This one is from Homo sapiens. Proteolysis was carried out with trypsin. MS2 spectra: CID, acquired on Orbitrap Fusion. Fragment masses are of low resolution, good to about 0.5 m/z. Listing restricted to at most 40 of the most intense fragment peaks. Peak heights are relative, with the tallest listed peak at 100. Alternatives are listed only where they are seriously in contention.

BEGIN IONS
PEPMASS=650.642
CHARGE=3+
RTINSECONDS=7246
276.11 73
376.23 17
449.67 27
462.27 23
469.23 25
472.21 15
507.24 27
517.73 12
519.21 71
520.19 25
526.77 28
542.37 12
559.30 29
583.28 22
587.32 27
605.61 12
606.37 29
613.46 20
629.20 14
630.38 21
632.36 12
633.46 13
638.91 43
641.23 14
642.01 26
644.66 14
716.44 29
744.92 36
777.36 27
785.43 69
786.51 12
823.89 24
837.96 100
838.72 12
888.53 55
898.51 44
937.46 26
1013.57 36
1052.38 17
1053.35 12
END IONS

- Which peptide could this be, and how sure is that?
  * [+229.1629]-IESPELDC[+57.0215]EEGWTR, probability 99%

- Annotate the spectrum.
  276.11,y2
462.27,y3
519.21,y4
777.36,y6
937.46,y7
469.23,y7²⁺
1052.38,y8
526.77,y8²⁺
583.28,y9²⁺
472.21,b2
559.30,b3
785.43,b5
898.51,b6
1013.57,b7
507.24,b7²⁺
587.32,b8²⁺
716.44,b10²⁺
744.92,b11²⁺
837.96,b12²⁺
888.53,b13²⁺
630.38,y5-H2O
517.73,y8-H2O²⁺
638.91,y10-H2O²⁺
644.66,parent-H2O³⁺
520.19,y4+i
786.51,b5+i
1053.35,y8+i